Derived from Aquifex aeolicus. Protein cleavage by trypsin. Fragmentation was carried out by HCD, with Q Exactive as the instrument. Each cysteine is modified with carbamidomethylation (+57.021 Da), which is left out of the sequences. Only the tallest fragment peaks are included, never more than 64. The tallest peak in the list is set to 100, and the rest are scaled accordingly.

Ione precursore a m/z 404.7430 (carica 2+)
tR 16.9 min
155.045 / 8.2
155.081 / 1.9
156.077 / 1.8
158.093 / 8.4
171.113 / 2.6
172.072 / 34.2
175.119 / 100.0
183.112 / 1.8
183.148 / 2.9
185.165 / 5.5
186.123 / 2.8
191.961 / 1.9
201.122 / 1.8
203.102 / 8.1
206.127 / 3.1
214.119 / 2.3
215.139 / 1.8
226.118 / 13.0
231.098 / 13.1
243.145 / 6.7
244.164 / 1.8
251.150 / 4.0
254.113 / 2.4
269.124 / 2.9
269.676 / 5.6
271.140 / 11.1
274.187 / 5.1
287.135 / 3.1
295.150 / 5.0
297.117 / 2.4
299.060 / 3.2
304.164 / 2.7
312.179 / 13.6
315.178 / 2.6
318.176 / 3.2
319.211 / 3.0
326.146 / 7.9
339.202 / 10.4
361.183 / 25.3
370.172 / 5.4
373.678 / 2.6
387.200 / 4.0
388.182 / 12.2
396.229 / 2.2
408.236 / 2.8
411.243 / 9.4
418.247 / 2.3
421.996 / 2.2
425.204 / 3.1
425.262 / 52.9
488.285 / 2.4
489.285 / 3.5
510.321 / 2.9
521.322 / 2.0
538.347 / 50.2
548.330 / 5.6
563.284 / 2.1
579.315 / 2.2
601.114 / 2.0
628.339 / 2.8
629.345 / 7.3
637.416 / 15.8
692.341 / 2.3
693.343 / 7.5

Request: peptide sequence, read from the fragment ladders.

Precursor: m/z 404.7430; charge: 2+; neutral mass: 807.471 Da.

y ions read from the C-terminal end; the starting point is water plus a proton (19.018):
y1 175.119: +156.101 = R
y2 312.179: +137.060 = H
y3 425.262: +113.083 = L/I
y4 538.347: +113.085 = L/I
y5 637.416: +99.069 = V
Beyond the last y ion, up to the whole peptide (MH+): 171.06 = tentatively G + N, order unknown

From the N-terminus, the b series, with one proton (1.007) as its origin:
b2 172.072: +171.065 = tentatively G + N, order unknown
b3 271.140: +99.068 = V

These steps get as far as [gap 171.065]VLLHR, leaving the gaps open. Any L could be I.

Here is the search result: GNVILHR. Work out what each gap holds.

GN accounts for the 171.065 gap (calc. 171.064).
Its calculated mass is 807.472 Da, and the precursor gives 807.471.

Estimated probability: 0.99
Annotation:
175.12 → y1
312.18 → y2
425.26 → y3
538.35 → y4
269.68 → y4(2+)
637.42 → y5
319.21 → y5(2+)
172.07 → b2
271.14 → b3
158.09 → y1-NH3
295.15 → y2-NH3
408.24 → y3-NH3
521.32 → y4-NH3
155.05 → b2-NH3
254.11 → b3-NH3
243.15 → a3
396.23 → precursor-NH3(2+)
186.12 → internal NV-CO
214.12 → internal NV
251.15 → internal LH